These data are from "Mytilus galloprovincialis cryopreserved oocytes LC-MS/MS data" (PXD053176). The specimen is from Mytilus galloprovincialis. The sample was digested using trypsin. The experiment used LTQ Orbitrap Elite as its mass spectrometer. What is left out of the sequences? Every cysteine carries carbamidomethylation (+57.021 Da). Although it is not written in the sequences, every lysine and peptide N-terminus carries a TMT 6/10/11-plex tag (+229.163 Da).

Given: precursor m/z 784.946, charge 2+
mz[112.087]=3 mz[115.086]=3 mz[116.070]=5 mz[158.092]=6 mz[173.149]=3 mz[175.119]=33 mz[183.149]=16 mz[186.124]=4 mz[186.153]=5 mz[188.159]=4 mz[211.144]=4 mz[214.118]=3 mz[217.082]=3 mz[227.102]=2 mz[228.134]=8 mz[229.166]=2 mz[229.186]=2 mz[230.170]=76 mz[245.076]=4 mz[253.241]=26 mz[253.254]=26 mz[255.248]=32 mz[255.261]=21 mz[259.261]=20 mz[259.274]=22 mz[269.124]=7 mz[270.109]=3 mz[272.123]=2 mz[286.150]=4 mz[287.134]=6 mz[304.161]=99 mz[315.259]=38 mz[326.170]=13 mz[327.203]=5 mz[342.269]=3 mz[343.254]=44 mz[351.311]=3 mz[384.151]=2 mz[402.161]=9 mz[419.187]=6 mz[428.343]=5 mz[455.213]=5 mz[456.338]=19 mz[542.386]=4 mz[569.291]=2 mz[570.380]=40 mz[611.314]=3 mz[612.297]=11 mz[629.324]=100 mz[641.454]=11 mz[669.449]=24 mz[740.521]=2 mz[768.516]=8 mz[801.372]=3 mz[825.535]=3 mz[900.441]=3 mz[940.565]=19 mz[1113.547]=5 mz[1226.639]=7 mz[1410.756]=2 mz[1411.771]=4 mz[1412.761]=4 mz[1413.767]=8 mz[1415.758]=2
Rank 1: IINVVGDPIDER
ID confidence: high
Modifications: only the fixed ones; Calculated mass: 1567.8773 Da; Source protein: ATP synthase subunit beta (MGAL_10B034457, A0A8B6H7T7); Protein positions: 170-181; Residues whose order the peaks leave open: P8-I9
Ion assignments: 629.324 (y5) | 304.161 (y2) | 230.170 (tag ion) | 343.254 (b1) | 570.380 (b3) | 315.259 (a1) | 175.119 (y1) | 669.449 (b4) | 940.565 (b7) | 456.338 (b2) | 183.149 (int. PI-CO) | 326.170 (int. DPI) | 641.454 (a4) | 612.297 (y5-NH3) | 402.161 (y3-NH3) | 228.134 (int. IN) | 768.516 (b5) | 1226.639 (y11) | 287.134 (y2-NH3) | 158.092 (y1-NH3) | 419.187 (y3) | 428.343 (a2) | 455.213 (int. PIDE) | 1113.547 (y10) | 327.203 (int. INV) | 186.124 (int. NV-CO) | 245.076 (int. DE) | 286.150 (y2-H2O) | 542.386 (a3) | 211.144 (int. PI) | 825.535 (b6) | 801.372 (y7) | 217.082 (int. DE-CO) | 270.109 (int. GDP) | 214.118 (int. NV) | 900.441 (y8) | 611.314 (y5-H2O) | 112.087 (imm(R-NH3)) | 740.521 (a5) | 272.123 (int. VGD)